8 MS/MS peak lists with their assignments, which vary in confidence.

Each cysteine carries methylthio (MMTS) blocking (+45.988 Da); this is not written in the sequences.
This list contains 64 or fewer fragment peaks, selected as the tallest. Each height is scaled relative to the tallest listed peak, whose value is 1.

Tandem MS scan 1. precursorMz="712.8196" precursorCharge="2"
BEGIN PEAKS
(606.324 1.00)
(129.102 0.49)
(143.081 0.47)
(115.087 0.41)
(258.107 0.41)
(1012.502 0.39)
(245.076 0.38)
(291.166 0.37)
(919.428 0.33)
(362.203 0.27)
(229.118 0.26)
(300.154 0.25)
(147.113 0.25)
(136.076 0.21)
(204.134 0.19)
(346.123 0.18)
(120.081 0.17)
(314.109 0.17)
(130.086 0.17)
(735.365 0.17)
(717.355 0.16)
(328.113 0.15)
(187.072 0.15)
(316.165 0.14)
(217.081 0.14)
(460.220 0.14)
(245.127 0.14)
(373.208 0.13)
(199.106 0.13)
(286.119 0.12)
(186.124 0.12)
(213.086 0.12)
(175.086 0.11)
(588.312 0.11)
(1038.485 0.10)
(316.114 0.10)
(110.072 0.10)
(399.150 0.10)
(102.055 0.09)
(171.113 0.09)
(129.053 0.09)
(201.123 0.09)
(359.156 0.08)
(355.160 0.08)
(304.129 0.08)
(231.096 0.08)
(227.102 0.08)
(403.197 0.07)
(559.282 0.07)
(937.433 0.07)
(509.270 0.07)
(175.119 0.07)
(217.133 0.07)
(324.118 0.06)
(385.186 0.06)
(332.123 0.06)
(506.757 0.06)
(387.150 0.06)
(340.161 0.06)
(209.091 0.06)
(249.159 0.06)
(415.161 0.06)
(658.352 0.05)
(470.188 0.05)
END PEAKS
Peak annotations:
* 102.055 = E immonium
* 115.087 = a2
* 120.081 = F immonium
* 129.102 = y1-H2O
* 130.086 = y1-NH3
* 143.081 = b2
* 147.113 = y1
* 186.124 = y2-H2O
* 187.072 = internal-AD
* 199.106 = internal-EP-CO
* 204.134 = y2
* 209.091 = internal-EP-H2O
* 213.086 = internal-ET-H2O
* 217.081 = internal-DE-CO
* 217.133 = internal-PF-CO
* 227.102 = internal-EP
* 231.096 = internal-ET
* 245.076 = internal-DE
* 245.127 = internal-PF
* 258.107 = b3
* 286.119 = internal-TW[+15.9949]-H2O
* 291.166 = y3
* 304.129 = internal-TW[+15.9949]
* 316.114 = internal-ADE
* 316.165 = internal-PFA
* 328.113 = internal-DET-H2O
* 332.123 = internal-W[+15.9949]E
* 346.123 = internal-DET
* 359.156 = a4
* 362.203 = y4
* 387.150 = b4
* 403.197 = internal-PFAS
* 460.220 = y8-H2O++
* 470.188 = b5-H2O
* 509.270 = y5
* 588.312 = y6-H2O
* 606.324 = y6
* 717.355 = y7-H2O
* 735.365 = y7
* 919.428 = y8-H2O
* 937.433 = y8
* 1038.485 = y9
Ranking: {"AADETW[+15.9949]EPFASGK": "strong"}
Molecular formula: C63H89N15O23
Taxon: Bos taurus
Precursor neutral mass: 1423.625 Da

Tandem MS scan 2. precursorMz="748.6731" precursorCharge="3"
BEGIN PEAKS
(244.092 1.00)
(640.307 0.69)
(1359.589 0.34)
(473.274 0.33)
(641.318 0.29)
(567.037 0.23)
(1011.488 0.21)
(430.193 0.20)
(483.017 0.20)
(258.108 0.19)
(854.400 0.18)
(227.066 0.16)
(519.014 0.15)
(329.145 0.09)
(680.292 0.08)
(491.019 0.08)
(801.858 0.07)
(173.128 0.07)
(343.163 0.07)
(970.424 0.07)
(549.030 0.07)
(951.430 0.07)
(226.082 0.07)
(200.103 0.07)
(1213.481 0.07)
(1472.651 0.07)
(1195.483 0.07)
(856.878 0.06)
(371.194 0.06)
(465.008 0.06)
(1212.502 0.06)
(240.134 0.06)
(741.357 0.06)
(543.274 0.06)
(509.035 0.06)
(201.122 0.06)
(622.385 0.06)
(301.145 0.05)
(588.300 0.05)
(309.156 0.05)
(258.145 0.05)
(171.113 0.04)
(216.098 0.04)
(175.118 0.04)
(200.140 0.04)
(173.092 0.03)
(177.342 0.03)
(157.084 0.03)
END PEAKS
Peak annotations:
* 173.092 = internal-TA
* 200.103 = internal-AQ
* 200.140 = y2-H2O
* 201.122 = y2-NH3
* 216.098 = a2
* 226.082 = b2-H2O
* 227.066 = b2-NH3
* 244.092 = b2
* 258.108 = internal-QE
* 329.145 = internal-AQE
* 343.163 = b3
* 371.194 = internal-QEI
* 430.193 = internal-TAQE
* 473.274 = y5
* 588.300 = y6
* 680.292 = y12++
* 854.400 = y8
* 856.878 = y15-NH3++
* 951.430 = y17++
* 1195.483 = y11-NH3
* 1212.502 = y11
* 1359.589 = y12
* 1472.651 = y13
Ranking: {"DQVTAQEIFQDN[+0.9840]HEDGPTAK": "moderate", "DQVTAQEIFQ[+0.9840]DNHEDGPTAK": "very weak"}
Too few site-determining ions to place the modification firmly.
Taxon: Homo sapiens
Precursor neutral mass: 2242.997 Da

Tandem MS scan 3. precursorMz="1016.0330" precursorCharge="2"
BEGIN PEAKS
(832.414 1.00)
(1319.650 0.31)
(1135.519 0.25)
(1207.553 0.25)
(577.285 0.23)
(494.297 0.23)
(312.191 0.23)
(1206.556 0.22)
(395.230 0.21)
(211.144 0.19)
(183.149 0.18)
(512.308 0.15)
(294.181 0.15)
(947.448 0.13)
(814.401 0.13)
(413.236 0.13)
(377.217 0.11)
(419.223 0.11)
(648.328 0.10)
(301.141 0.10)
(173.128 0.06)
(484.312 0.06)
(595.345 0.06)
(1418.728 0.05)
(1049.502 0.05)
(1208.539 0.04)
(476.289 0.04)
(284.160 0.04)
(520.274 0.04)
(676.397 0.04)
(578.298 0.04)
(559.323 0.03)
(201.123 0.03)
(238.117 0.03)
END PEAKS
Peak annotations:
* 173.128 = a2
* 183.149 = internal-PL-CO
* 201.123 = b2
* 211.144 = internal-PL
* 294.181 = internal-PLT-H2O
* 312.191 = internal-PLT
* 413.236 = internal-PLTT
* 419.223 = y4
* 484.312 = a5
* 494.297 = b5-H2O
* 512.308 = b5
* 520.274 = y5
* 577.285 = y6
* 595.345 = b6-H2O
* 648.328 = y7
* 814.401 = y9-H2O
* 832.414 = y9
* 947.448 = y10
* 1135.519 = y12
* 1206.556 = y13
* 1207.553 = y13 isotope
* 1319.650 = y14
* 1418.728 = y15
Ranking: {"TVPLTTVIASTDPSAGTGSQK": "very strong"}
Molecular formula: C86H147N23O33
Taxon: Homo sapiens
Precursor neutral mass: 2030.051 Da
Specificity: one end was not made by the enzyme

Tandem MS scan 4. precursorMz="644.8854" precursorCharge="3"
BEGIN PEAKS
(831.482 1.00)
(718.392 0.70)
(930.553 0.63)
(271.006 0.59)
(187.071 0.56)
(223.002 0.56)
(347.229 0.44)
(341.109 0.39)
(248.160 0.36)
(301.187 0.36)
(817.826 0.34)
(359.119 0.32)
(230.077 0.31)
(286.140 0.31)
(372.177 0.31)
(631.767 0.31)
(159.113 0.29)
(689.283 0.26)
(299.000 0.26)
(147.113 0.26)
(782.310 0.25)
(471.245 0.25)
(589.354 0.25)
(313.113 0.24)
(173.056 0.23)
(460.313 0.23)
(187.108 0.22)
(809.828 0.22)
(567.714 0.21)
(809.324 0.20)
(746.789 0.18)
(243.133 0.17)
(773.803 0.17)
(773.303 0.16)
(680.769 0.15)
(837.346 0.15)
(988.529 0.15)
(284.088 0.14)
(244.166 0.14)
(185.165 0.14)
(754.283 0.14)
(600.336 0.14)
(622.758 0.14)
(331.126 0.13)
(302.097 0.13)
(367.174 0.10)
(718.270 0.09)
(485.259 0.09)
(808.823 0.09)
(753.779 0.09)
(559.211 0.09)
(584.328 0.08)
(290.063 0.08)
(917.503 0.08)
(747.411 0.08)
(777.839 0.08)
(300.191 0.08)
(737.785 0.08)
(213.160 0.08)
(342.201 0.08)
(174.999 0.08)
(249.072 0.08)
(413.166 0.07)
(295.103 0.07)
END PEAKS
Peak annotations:
* 147.113 = y1
* 244.166 = y2
* 271.006 = a2
* 286.140 = internal-VEG
* 299.000 = b2
* 301.187 = y3
* 302.097 = internal-ADD
* 559.211 = y10-NH3++
* 567.714 = y10++
* 600.336 = y6
* 622.758 = y11-H2O++
* 631.767 = y11++
* 680.769 = y12-NH3++
* 689.283 = y12++
* 737.785 = y13-H2O++
* 746.789 = y13++
* 747.411 = y7
* 773.303 = y14-H2O++
* 773.803 = y14-NH3++
* 782.310 = y14++
* 808.823 = y15-H2O++
* 809.324 = y15-NH3++
* 809.828 = y15-NH3++ isotope
* 817.826 = y15++
Ranking: {"CCAADDKEACFAVEGPK with a calcium ion in place of two protons (+37.947 Da) (unlocalised)": "strong"}
Taxon: Bos taurus
Precursor neutral mass: 1931.634 Da

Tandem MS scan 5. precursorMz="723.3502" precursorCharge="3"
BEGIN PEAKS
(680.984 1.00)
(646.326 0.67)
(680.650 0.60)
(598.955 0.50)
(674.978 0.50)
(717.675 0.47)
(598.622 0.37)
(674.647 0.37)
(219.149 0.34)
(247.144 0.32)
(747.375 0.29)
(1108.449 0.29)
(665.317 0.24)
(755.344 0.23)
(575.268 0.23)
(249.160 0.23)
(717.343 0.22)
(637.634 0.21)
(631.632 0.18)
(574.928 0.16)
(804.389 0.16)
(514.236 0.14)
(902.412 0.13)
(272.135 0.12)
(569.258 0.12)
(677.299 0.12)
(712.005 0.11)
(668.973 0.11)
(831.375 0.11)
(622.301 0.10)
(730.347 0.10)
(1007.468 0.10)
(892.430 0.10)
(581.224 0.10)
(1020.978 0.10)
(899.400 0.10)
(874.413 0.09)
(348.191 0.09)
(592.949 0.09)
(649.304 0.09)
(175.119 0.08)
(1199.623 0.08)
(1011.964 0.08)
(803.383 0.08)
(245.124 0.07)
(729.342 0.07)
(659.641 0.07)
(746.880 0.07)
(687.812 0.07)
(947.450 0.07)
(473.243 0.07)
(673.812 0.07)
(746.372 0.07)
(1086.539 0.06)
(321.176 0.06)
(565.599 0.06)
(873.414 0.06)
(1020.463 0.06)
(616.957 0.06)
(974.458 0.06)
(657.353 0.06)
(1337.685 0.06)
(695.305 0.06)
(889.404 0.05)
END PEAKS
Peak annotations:
* 272.135 = b2
* 514.236 = b4
* 581.224 = y5-NH3
* 649.304 = a5
* 677.299 = b5
* 695.305 = y6
* 717.343 = prec-H2O+++
* 717.675 = prec-NH3+++
* 746.372 = y14++
* 746.880 = y14++ isotope
* 803.383 = a7
* 831.375 = b7
* 874.413 = a8
* 902.412 = b8
* 1086.539 = b10
* 1199.623 = b11
* 1337.685 = y12
Ranking: {"RDQNYPGAIAIHHPNVAEK with a potassium ion in place of a proton (+37.956 Da) (unlocalised)": "weak"}
Precursor neutral mass: 2167.029 Da

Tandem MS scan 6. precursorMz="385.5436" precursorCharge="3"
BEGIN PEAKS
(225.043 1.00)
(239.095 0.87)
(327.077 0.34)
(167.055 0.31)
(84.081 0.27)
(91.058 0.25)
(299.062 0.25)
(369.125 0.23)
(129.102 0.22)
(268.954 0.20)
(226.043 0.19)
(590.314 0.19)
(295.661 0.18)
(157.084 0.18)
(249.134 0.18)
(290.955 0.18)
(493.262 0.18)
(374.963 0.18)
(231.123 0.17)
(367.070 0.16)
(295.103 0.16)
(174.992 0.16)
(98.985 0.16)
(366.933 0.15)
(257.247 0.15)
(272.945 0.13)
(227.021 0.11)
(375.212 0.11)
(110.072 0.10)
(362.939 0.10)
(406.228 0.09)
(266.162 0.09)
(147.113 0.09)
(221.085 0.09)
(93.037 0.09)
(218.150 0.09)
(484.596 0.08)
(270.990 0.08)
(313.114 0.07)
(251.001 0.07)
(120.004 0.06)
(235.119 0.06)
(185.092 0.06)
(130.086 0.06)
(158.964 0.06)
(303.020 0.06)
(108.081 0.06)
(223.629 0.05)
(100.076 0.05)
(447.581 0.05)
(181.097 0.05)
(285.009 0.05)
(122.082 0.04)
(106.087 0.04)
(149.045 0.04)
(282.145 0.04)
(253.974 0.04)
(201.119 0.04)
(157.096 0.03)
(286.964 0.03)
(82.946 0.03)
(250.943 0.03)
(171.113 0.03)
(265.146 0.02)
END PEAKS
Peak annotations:
* 84.081 = K-NH3 immonium
* 110.072 = H immonium
* 129.102 = y1-H2O
* 130.086 = y1-NH3
* 147.113 = y1
* 218.150 = y2
* 223.629 = b4-H2O++
* 249.134 = b2-NH3
* 266.162 = b2
* 295.661 = y6++
* 406.228 = y4
* 493.262 = y5
* 590.314 = y6
Ranking: {"KHPTTPSSTAK": "strong"}
Molecular formula: C49H83N15O17
Taxon: Homo sapiens
Precursor neutral mass: 1153.609 Da
Specificity: one end was not made by the enzyme

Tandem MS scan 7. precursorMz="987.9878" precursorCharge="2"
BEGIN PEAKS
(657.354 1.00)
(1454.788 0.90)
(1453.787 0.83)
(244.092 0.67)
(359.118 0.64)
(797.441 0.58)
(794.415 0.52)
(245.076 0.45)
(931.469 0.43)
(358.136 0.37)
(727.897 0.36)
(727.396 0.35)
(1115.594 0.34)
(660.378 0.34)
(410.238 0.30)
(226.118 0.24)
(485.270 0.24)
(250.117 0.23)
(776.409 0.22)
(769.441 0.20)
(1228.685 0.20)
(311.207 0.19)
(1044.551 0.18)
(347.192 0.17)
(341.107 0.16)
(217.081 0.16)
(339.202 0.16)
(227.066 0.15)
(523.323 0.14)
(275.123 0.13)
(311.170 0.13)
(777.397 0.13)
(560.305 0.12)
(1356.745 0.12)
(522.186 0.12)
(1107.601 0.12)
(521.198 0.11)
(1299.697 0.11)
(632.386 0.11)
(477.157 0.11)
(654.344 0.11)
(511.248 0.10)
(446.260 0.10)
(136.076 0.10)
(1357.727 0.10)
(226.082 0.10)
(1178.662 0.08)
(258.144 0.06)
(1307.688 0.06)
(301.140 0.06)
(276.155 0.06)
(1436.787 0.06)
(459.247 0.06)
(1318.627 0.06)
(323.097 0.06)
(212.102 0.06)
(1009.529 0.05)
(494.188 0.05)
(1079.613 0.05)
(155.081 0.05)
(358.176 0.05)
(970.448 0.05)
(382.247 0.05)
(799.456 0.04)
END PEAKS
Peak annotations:
* 136.076 = Y immonium
* 155.081 = internal-PG
* 212.102 = internal-PN
* 226.082 = b2-H2O
* 226.118 = internal-PGA
* 227.066 = b2-NH3
* 244.092 = b2
* 258.144 = y2-H2O
* 275.123 = internal-HH
* 276.155 = y2
* 311.170 = internal-PNV
* 339.202 = internal-PGAI
* 341.107 = b3-H2O
* 347.192 = y3
* 359.118 = b3
* 410.238 = internal-PGAIA
* 446.260 = y4
* 459.247 = internal-AIHH
* 494.188 = a4
* 511.248 = internal-PNVAE
* 522.186 = b4
* 523.323 = internal-PGAIAI
* 560.305 = y5
* 657.354 = y6
* 727.396 = y14++
* 727.897 = y14++ isotope
* 776.409 = y7-H2O
* 777.397 = y7-NH3
* 794.415 = y7
* 931.469 = y8
* 1044.551 = y9
* 1115.594 = y10
* 1228.685 = y11
* 1299.697 = y12
* 1318.627 = b12
* 1356.745 = y13
* 1453.787 = y14
* 1454.788 = y14 isotope
Ranking: {"DQN[+0.9840]YPGAIAIHHPNVAEK": "strong", "DQ[+0.9840]NYPGAIAIHHPNVAEK": "very weak"}
Too few site-determining ions to place the modification firmly.
Molecular formula: C87H131N25O28
Taxon: Achromobacter lyticus
Precursor neutral mass: 1973.961 Da

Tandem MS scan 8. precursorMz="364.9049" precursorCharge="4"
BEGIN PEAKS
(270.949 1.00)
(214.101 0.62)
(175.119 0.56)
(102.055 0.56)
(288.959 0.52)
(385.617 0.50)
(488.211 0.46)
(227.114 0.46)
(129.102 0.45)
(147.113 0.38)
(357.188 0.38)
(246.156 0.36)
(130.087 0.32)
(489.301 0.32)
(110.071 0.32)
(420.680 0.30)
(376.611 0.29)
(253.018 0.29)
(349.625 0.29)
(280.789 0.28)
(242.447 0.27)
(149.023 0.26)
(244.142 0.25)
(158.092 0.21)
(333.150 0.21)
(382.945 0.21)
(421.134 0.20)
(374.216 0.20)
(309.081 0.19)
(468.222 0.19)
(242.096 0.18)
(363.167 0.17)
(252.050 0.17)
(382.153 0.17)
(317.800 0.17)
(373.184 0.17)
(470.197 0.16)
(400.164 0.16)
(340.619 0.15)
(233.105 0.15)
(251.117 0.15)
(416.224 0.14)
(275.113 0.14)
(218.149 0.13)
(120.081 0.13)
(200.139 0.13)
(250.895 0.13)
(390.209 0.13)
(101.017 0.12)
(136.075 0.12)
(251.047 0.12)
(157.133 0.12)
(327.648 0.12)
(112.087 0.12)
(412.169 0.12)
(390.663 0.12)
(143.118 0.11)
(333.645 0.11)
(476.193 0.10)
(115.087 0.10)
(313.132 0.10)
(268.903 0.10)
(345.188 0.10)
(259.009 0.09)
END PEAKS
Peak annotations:
* 102.055 = E immonium
* 112.087 = R-NH3 immonium
* 158.092 = y1-NH3
* 175.119 = y1
* 227.114 = b2-NH3
* 244.142 = b2
* 246.156 = y2
* 327.648 = y5++
* 345.188 = a3
* 357.188 = y3-NH3
* 363.167 = y6++
* 373.184 = b3
* 374.216 = y3
* 412.169 = y7-NH3++
* 420.680 = y7++
* 470.197 = b4-H2O
* 476.193 = y8-H2O++
* 488.211 = b4
Ranking: {"SREDEDALEQAR and a calcium ion in place of two protons (+37.947 Da), position not fixed by the fragments": "strong"}
Taxon: Homo sapiens
Precursor neutral mass: 1455.590 Da

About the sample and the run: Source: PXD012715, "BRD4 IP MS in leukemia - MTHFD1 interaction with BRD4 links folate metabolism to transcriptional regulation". The sample was obtained from Homo sapiens. Sample conditions: material: nuclear extract of leukemia cells; extract: BRD4 immunopurification, on-bead digest. Digestion was done with trypsin. Which instrument and fragmentation? Q Exactive and HCD.